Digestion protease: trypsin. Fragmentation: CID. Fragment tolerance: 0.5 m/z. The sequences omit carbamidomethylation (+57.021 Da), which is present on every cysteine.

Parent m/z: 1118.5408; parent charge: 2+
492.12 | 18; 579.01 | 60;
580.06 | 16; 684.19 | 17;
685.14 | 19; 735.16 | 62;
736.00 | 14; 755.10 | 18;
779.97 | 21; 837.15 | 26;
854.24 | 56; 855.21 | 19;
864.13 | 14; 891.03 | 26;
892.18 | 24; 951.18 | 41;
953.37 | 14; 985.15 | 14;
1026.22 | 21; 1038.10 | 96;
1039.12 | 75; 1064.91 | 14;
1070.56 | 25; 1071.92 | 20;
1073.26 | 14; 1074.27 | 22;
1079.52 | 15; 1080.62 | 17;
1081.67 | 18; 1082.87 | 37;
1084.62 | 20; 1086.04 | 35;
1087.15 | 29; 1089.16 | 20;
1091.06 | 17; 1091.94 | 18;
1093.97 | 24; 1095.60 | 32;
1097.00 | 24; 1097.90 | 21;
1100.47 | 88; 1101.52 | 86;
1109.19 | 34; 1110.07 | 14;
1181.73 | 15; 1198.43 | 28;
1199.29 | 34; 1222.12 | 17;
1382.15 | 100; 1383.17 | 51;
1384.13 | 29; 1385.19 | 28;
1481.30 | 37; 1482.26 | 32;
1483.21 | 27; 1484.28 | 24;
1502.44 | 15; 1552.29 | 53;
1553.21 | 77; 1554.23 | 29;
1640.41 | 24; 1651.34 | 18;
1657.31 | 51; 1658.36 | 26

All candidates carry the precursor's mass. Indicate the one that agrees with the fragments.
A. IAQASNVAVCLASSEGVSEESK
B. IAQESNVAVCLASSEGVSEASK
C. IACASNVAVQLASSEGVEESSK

Which one? A, IAQASNVAVCLASSEGVSEESK.

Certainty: confident
Explained peaks:
492.12,y4
579.01,y5
580.06,y5 isotope
684.19,b7
735.16,y7
736.00,y7 isotope
755.10,b8
837.15,b9-17
854.24,b9
855.21,b9 isotope
864.13,y8
951.18,y9
1026.22,y20^2
1038.10,y10
1039.12,y10 isotope
1109.19,y11
1110.07,y11 isotope
1198.43,b12
1222.12,y12
1382.15,y13
1383.17,y13 isotope
1481.30,y14
1482.26,y14 isotope
1552.29,y15
1651.34,y16